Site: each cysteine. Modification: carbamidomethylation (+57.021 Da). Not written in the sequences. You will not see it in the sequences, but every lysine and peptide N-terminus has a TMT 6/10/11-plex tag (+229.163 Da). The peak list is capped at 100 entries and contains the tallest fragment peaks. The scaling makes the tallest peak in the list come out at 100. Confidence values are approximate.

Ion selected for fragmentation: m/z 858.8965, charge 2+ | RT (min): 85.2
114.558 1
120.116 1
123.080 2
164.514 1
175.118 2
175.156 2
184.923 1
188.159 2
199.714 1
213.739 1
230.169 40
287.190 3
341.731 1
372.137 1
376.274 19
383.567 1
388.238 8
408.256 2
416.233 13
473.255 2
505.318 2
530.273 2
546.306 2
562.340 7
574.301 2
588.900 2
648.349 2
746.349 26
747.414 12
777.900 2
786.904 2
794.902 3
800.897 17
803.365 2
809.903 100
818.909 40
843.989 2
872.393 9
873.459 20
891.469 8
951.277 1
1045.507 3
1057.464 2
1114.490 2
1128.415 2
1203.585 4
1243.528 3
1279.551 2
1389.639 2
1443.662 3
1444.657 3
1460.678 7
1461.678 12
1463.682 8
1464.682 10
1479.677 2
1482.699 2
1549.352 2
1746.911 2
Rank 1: GEGTGDGS(ph)GQGEK (confidence 0.99)
Modifications: phosphorylation on S8
Molecular formula: C60[13C]8H112N17[15N]2O30P
Cleavages seen: 10 of 12
Protein's organism: Chlamydomonas reinhardtii
Neutral mass: 1715.778 Da
Fragment matches: 809.903 precursor-H3PO4^2 | 230.169 intact tag | 746.349 b6 | 873.459 y7-H3PO4 | 376.274 y1 | 416.233 b2 | 747.414 y5 | 872.393 b8-H3PO4 | 388.238 a2 | 562.340 y3 | 1203.585 y11-H3PO4 | 287.190 b1 | 1243.528 b12-H3PO4 | 1045.507 y9-H3PO4 | 803.365 b7 | 546.306 a4 | 1057.464 b10-H3PO4 | 1114.490 b11-H3PO4 | 574.301 b4 | 505.318 y2 | 473.255 b3

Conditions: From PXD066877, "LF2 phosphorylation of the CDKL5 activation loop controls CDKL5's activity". The sample was taken from Chlamydomonas reinhardtii. Experimental condition: method: TMT 6-plex, Q Exactive Plus. Protein digestion was performed with trypsin. Fragmented by HCD.